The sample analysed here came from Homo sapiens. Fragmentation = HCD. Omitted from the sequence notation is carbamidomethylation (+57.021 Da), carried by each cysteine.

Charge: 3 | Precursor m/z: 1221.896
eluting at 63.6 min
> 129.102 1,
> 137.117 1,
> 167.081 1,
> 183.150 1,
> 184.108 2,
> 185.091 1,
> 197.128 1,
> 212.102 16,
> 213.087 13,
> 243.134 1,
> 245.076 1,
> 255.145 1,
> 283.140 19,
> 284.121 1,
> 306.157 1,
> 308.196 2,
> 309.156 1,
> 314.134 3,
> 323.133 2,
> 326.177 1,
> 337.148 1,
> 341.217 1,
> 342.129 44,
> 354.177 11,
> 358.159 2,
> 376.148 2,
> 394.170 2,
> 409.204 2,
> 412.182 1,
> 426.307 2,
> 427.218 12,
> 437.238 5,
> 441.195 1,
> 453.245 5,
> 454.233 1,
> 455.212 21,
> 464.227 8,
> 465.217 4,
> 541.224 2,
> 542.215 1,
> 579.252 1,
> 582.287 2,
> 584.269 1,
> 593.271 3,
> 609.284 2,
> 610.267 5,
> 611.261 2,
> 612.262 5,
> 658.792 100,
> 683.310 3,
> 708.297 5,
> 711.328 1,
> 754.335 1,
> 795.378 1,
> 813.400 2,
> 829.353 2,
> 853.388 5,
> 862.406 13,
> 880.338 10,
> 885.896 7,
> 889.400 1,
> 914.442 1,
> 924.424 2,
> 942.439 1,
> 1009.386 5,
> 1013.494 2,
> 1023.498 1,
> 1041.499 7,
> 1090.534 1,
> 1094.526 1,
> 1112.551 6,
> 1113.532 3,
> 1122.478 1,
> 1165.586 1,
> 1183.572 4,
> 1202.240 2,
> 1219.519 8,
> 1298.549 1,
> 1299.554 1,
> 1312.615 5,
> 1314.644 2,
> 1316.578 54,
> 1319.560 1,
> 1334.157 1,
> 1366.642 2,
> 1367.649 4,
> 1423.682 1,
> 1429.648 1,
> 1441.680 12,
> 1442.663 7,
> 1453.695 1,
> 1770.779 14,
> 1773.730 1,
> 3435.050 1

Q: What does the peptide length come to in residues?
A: 35 residues in total.

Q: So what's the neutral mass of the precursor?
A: 3662.666 Da, found by subtracting 1.00728 from the m/z and multiplying the difference by 3.

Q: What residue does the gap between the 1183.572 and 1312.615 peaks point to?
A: The interval measures 129.043 and matches glutamate (E), residue mass 129.043.

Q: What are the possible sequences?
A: LGLGIDEDEVAAEEPNAAVPDEIPPLEGDEDASRM [confident, 99%]

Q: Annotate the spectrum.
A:
internal PN-CO	184.108
internal PD-CO	185.091
internal VP	197.128
internal PN	212.102
internal PD	213.087
internal EI	243.134
internal DE	245.076
internal PNA	283.140
y2	306.157
internal IPP	308.196
b4	341.217
internal PDE	342.129
internal PNAA	354.177
internal IDE	358.159
internal EPNA	412.182
internal EIPP	437.238
internal VPDE	441.195
internal PNAAV	453.245
internal PDEI	455.212
y4	464.227
y5	579.252
internal PPLEGD	609.284
y11++	610.267
y12++	658.792
y6	708.297
b8-H2O	795.378
b8	813.400
y8	880.338
y16++	885.896
a9	914.442
b9-H2O	924.424
b9	942.439
y9	1009.386
b10-H2O	1023.498
b10	1041.499
b11-H2O	1094.526
b11	1112.551
y10	1122.478
b12-H2O	1165.586
b12	1183.572
y11	1219.519
y12-H2O	1298.549
y12-NH3	1299.554
b13	1312.615
y12	1316.578
b14-H2O	1423.682
y13	1429.648
b14	1441.680
y16	1770.779

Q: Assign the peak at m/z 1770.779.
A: The peak at m/z 1770.779 is y16: the last 16 residues (PDEIPPLEGDEDASRM), charge 1+.

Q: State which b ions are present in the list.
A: b4, b8, b9, b10, b11, b12, b13 and b14.